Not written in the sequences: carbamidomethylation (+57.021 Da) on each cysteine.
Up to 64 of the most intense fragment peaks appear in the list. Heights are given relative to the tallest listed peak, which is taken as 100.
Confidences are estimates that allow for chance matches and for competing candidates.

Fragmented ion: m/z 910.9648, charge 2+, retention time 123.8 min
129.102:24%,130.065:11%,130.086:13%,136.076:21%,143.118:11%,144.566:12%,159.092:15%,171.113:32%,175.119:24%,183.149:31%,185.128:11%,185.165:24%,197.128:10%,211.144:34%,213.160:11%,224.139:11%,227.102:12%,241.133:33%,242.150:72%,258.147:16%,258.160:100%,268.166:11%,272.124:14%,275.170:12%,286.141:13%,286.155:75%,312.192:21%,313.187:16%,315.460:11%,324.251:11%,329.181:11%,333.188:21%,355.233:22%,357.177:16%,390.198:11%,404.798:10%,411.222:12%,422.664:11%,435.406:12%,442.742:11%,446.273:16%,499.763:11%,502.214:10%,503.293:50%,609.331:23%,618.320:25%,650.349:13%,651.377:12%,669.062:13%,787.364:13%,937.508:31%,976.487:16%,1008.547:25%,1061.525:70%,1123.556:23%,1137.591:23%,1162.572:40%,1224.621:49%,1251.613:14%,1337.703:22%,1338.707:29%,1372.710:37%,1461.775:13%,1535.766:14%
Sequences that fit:
1. WVYPLTPEANFIDQK, 99%
Calculated mass: 1819.9145 Da
Explained intensity: 35%
Bonds covered: 7 of 14
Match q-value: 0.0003
Source protein: Translation initiation factor eIF2B subunit epsilon (eif2b5, A0A8C4I913)
Location: 319-333
Observed mass: 1819.915 Da
Order not fixed by the main ion series: W1-V2, P4-L5, P7-N10, F11-I12, Q14-K15
Peaks accounted for: y1-H2O at 129.102; y1-NH3 at 130.086; imm(Y) at 136.076; imm(W) at 159.092; y2-NH3 at 258.147; a2 at 258.160; y2 at 275.170; b2 at 286.155; int PLT at 312.192; int IDQ at 357.177; y3 at 390.198; y5 at 650.349; y9 at 1061.525; y10 at 1162.572; y12 at 1372.710; y13 at 1535.766

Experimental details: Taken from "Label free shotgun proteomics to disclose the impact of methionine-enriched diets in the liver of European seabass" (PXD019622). The biological material was derived from Dicentrarchus labrax. Sample conditions: material: liver; time: 85 days of feeding. Proteins were cut into peptides with trypsin. Mass spectrometer used: Q Exactive.